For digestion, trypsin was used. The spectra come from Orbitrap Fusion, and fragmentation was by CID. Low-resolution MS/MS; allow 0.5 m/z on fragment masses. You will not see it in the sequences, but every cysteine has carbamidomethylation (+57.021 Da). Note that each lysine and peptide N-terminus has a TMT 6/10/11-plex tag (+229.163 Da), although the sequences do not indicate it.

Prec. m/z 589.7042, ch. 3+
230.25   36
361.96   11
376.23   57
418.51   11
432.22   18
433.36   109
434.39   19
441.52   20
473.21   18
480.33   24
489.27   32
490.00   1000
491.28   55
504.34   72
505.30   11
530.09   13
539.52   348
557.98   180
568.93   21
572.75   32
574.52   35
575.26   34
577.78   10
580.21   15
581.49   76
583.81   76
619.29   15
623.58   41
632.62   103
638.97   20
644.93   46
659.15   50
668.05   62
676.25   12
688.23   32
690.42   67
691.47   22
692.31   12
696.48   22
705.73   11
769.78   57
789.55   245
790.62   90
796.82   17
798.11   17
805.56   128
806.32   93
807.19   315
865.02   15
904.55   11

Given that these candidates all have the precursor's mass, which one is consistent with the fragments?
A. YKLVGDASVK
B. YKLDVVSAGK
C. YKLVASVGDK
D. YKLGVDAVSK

B, sequence YKLDVVSAGK.

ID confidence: 99%
Annotation: 376.23 y1, 433.36 y2, 434.39 y2 iso1, 490.00 b4²⁺, 504.34 y3, 505.30 y3 iso1, 539.52 b5²⁺, 632.62 b7²⁺, 668.05 b8²⁺, 690.42 y5, 691.47 y5 iso1, 696.48 b9²⁺, 789.55 y6, 790.62 y6 iso1, 904.55 y7